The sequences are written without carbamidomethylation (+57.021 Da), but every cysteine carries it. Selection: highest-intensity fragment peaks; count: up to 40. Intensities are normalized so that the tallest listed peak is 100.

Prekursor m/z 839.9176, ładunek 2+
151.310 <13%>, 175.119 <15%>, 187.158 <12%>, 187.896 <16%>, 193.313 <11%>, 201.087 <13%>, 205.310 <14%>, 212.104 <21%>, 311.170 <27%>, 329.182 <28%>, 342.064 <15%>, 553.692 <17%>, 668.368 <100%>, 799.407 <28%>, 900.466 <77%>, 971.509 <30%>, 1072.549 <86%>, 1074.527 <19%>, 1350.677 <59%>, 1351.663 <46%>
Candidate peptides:
  QTVMFTATMPPAVER | 99%
PTMs: none
Explained intensity: 73%
Bond coverage: 7 of 14
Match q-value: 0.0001
Measured neutral mass: 1677.821 Da
Stretches of unproven order: Q1-V3, M4-F5, P10-E14
Annotation: 175.12 = y1 +R, 668.37 = y6, 799.41 = y7 +M, 900.47 = y8 +T, 971.51 = y9 +A, 1072.55 = y10 +T, 1350.68 = y12 +MF, 329.18 = b3 +QTV, 212.10 = b2-H2O, 311.17 = b3-H2O

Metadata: Organisms in this study: Spodoptera frugiperda and Trichoplusia ni. Conditions of this sample: strain: High Five; material: cells; extract: tryptic peptides, high pH reversed-phase prefractionated; method: MaxQuant Andromeda peak list, HCD FTMS. Enzymatic digestion was performed using trypsin. Note that fragments of known charge are reported as if singly charged.